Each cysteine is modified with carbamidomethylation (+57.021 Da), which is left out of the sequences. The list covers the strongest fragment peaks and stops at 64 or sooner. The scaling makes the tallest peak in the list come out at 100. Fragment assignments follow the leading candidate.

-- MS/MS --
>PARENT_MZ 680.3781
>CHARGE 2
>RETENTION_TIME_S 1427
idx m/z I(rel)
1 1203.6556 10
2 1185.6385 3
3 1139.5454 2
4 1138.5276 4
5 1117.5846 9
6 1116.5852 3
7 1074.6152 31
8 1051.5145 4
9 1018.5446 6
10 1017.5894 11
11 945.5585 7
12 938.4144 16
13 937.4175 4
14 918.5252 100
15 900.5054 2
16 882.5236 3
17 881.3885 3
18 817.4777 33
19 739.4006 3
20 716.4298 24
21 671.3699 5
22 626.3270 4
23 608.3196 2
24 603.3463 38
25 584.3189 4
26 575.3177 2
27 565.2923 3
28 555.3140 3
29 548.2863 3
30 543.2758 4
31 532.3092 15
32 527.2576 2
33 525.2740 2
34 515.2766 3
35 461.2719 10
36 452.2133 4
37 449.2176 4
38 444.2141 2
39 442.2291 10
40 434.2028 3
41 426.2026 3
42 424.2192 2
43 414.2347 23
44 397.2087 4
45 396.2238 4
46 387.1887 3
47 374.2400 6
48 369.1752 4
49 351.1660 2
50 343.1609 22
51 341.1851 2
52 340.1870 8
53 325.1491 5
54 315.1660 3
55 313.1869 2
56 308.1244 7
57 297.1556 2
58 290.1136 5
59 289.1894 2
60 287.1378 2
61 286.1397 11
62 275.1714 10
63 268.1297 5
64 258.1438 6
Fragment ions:
ion	m/z
y(10)	918.5252
y(7)	603.3463
y(9)	817.4777
y(12)	1074.6152
y(8)	716.4298
a(5)	414.2347
b(4)	343.1609
y(6)	532.3092
b(3)	286.1397
y(11)	1017.5894
y(13)	1203.6556
b(5)	442.2291
y(3)	275.1714
y(5)	461.2719
a(3)	258.1438
y(4)	374.2400
precursor-H2O(2+)	671.3699
b(4)-H2O	325.1491
b(3)-H2O	268.1297
b(6)	543.2758
y(13)-H2O	1185.6385
b(8)-H2O	739.4006
a(4)	315.1660
int EGVT	387.1887
b(5)-H2O	424.2192
Match: GVEGVTTIAASVGAK, very high
Mods: none
Molecular formula: C58H102N16O21
Explained intensity: 72%
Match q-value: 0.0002
Protein match: NADP oxidoreductase, coenzyme F420-dependent (MXAN_2180, Q1DAC0)
Organism: Myxococcus xanthus
Order taken from the database: G1-V2, G13-K15

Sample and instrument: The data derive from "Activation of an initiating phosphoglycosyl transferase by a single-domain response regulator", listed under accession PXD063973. The sample under study is from Myxococcus xanthus DK 1622. Experimental condition: strain: DK1622 background; material: cells. Digestion of the proteins employed trypsin. MS2 spectra: HCD, acquired on Orbitrap Exploris 480.